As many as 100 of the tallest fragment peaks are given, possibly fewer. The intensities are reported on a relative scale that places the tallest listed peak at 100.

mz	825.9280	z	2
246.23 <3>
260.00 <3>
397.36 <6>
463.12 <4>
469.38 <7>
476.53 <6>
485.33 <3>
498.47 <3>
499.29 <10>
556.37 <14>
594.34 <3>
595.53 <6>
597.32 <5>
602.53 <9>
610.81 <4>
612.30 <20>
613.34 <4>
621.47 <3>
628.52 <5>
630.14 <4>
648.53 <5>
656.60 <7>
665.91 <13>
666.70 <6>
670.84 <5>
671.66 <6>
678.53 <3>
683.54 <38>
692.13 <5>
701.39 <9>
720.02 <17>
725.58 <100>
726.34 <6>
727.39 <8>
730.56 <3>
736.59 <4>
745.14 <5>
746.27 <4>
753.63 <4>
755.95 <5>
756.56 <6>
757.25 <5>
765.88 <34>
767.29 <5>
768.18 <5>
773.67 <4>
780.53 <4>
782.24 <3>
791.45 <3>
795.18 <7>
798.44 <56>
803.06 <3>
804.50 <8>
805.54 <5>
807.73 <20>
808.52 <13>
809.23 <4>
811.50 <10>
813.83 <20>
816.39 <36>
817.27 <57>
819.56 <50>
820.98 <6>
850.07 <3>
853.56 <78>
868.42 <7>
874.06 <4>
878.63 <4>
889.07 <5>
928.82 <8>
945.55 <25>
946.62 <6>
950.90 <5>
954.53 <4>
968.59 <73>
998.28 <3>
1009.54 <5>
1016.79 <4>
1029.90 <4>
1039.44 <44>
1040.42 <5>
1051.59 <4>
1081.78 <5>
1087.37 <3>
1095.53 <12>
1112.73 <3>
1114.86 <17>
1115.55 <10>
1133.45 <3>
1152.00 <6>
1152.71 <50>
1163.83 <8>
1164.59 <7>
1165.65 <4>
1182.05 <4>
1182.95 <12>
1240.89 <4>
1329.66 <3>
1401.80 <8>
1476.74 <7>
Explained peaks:
  469.38 y3 +FFR
  556.37 y4 +S
  756.56 y6 +SL
  853.56 y7 +P
  968.59 y8 +D
  1039.44 y9 +A
  1152.71 y10 +L
  725.58 y13^2 +PSL
  499.29 b5
  612.30 b6 +L
  683.54 b7 +A
  798.44 b8 +D
  1095.53 b11 +PSL
  1329.66 b13 +SF
  1476.74 b14 +F
  594.34 b6-18
  595.53 b6-17
  780.53 b8-18
  954.53 a10
  817.27 p-18^2
  613.34 b6 M+1
  1040.42 y9 M+1
Match: SNPSLLADPSLSFFR
Estimated confidence: 99%
Alternative assignments: none
Elemental formula: C75H115N19O23 | Matched intensity: 50% | Residues the ladder does not order: S1-N2, P3-L5, S10-L11

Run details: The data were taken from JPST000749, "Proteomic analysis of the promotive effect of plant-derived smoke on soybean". Experimental condition: organism: Glycine max (soybean). For digestion, trypsin was used. Tandem mass spectra were obtained on LTQ Orbitrap. Fragment masses are of low resolution, good to about 0.5 m/z.